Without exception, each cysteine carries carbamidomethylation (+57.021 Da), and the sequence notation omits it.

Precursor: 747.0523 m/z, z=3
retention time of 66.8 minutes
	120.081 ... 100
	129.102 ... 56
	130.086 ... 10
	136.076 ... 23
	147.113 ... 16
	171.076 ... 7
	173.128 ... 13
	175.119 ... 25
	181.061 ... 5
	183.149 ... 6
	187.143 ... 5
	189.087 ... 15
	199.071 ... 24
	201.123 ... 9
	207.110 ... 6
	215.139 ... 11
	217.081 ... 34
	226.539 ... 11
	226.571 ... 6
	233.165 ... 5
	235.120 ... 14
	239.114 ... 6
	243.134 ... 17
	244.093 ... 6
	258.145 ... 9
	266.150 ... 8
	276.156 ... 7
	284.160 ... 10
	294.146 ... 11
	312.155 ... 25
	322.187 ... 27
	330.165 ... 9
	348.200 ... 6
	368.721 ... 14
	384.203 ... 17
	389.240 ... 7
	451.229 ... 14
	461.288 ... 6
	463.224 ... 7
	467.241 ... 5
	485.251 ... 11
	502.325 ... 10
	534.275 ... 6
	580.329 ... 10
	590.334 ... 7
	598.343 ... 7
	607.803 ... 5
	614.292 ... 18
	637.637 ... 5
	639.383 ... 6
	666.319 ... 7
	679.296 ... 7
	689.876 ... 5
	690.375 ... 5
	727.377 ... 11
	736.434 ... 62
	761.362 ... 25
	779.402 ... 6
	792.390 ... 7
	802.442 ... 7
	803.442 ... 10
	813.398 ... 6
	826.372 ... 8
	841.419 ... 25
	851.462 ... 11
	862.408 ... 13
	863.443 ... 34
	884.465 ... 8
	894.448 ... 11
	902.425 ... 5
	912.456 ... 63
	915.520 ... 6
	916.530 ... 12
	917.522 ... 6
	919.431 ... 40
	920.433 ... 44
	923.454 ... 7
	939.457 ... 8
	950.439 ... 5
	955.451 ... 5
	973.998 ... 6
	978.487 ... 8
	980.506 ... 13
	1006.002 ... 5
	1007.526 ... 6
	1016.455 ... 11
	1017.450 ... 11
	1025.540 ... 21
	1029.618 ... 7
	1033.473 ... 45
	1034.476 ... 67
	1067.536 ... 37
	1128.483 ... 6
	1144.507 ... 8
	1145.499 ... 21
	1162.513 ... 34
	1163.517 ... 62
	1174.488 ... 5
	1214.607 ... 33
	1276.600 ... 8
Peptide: VFHTIEGGAIFSEDPHLIEK [very high, 99%]
Formula: C103H155N25O31
Bonds covered: 15 of 19
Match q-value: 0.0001
Taxon: Fervidobacterium pennivorans
Neutral mass: 2238.135 Da
Annotation: y1 147.113, y2 276.156, y3 389.240, y4 502.325, y5 639.383, y6 736.434, y6²⁺ 368.721, y7 851.462, y8 980.506, y9 1067.536, y9²⁺ 534.275, y10 1214.607, y10²⁺ 607.803, b3 384.203, b4 485.251, b6 727.377, b8 841.419, b9 912.456, b10 1025.540, y1-H2O 129.102, y1-NH3 130.086, y2-H2O 258.145, b4-H2O 467.241, b5-H2O 580.329, b9-H2O 894.448, b10-H2O 1007.526, a9 884.465, int EGG 244.093, int PHLI 461.288, int PHLIE 590.334, imm(F) 120.081
Another precursor seems to contribute: ESIENGTFYEFR/2 at m/z 746.34, with y1 175.119, b2 217.081, y2 322.187, b3 330.165, y3 451.229, y4 614.292, y5 761.362, y6 862.408, y7 919.431, y8 1033.473, y9 1162.513

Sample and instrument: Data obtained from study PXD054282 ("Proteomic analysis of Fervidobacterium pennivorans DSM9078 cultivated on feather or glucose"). Species: Fervidobacterium pennivorans DSM 9078. The sample: strain: DSM 9078; genome: CP003260. Proteins were cut into peptides with trypsin. Analysis was carried out on Orbitrap Exploris 480.